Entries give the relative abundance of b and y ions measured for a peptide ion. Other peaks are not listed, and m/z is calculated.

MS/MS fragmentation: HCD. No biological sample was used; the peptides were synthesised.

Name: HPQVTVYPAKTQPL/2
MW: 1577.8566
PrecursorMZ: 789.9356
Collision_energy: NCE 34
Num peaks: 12
132.102 10 y1
229.155 100 y2
235.119 89 b2
462.246 12 b4
563.294 9 b5
586.356 8 y5
662.362 18 b6
754.446 20 y7
825.425 46 b7
917.509 11 y8
993.515 18 b9
1117.625 11 y10

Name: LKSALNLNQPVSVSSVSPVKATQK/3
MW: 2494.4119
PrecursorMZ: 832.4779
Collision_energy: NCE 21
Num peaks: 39
147.113 6 y1
242.186 36 b2
275.171 4 y2
329.218 9 b3
386.240 6 y7^2
400.255 10 b4
429.756 11 y8^2
479.290 7 y9^2
491.788 6 b9^2
513.340 19 b5
522.806 6 y10^2
566.322 9 y11^2
575.351 4 y5
589.848 9 b11^2
627.382 6 b6
659.372 8 y13^2
682.898 7 b13^2
708.906 5 y14^2
726.414 6 b14^2
740.466 14 b7
757.433 30 y15^2
771.472 33 y7
819.465 8 b16^2
821.462 32 y16^2
854.509 8 b8
858.504 50 y8
862.981 11 b17^2
878.484 38 y17^2
935.026 28 y18^2
957.573 7 y9
982.568 18 b9
992.047 47 y19^2
1044.605 14 y10
1048.589 24 y20^2
1084.108 13 y21^2
1127.624 100 y22^2
1131.637 20 y11
1175.160 14 b23^2
1317.737 14 y13

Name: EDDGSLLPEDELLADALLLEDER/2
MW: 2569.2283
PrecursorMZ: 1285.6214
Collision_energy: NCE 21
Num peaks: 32
175.119 2 y1
304.162 7 y2
419.188 10 y3
504.157 4 b5
548.231 15 y4
617.241 20 b6
661.315 23 y5
730.325 56 b7
774.399 16 y6
887.483 8 y7
920.962 15 y16^2
956.421 1 b9
958.520 10 y8
977.504 8 y17^2
1034.046 1 y18^2
1073.547 16 y9
1077.562 1 y19^2
1144.584 20 y10
1200.490 1 b11
1257.668 17 y11
1313.574 5 b12
1370.753 8 y12
1426.658 6 b13
1497.696 5 b14
1499.795 5 y13
1612.722 1 b15
1614.822 5 y14
1683.760 2 b16
1796.844 4 b17
1840.917 100 y16
1909.928 2 b18
1954.002 9 y17

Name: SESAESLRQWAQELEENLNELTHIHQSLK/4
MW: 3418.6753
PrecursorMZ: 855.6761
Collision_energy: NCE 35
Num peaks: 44
147.113 23 y1
217.082 100 b2
260.197 9 y2
304.114 30 b3
347.229 27 y3
375.151 10 b4
431.748 6 y7^2
475.287 24 y4
482.272 5 y8^2
504.194 4 b5
538.814 4 y9^2
559.297 2 y14^3
587.778 4 b10^2
603.336 7 y10^2
612.346 46 y5
623.297 15 b11^2
660.357 19 y11^2
687.326 8 b12^2
716.899 10 y12^2
725.430 21 y6
751.847 11 b13^2
773.920 18 y13^2
808.389 4 b14^2
838.442 28 y14^2
860.411 7 b8
862.489 25 y7
902.963 25 y15^2
959.505 29 y16^2
963.537 27 y8
972.837 10 y24^3
988.469 13 b9
1015.851 16 y25^3
1024.026 12 y17^2
1039.530 8 y26^3
1068.541 20 y27^3
1076.621 15 y9
1088.056 8 y18^2
1123.574 7 y19^2
1174.549 9 b10
1205.664 10 y10
1245.586 15 b11
1319.707 20 y11
1432.791 6 y12
1546.834 5 y13

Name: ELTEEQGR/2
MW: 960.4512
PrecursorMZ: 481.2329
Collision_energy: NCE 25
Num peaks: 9
175.119 21 y1
232.140 28 y2
243.134 24 b2
360.199 18 y3
416.712 5 y7^2
489.242 92 y4
618.284 56 y5
719.332 100 y6
787.347 4 b7

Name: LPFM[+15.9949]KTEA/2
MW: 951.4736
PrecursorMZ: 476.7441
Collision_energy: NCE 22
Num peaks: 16
211.144 7 b2
219.098 1 y2
320.145 1 y3
358.213 1 b3
367.699 1 b6^2
371.676 8 y6^2
420.202 100 y7^2
432.220 10 b7^2
448.240 2 y4
505.248 1 b4
595.276 4 y5
633.343 1 b5
734.391 1 b6
742.344 17 y6
839.397 12 y7
863.433 1 b7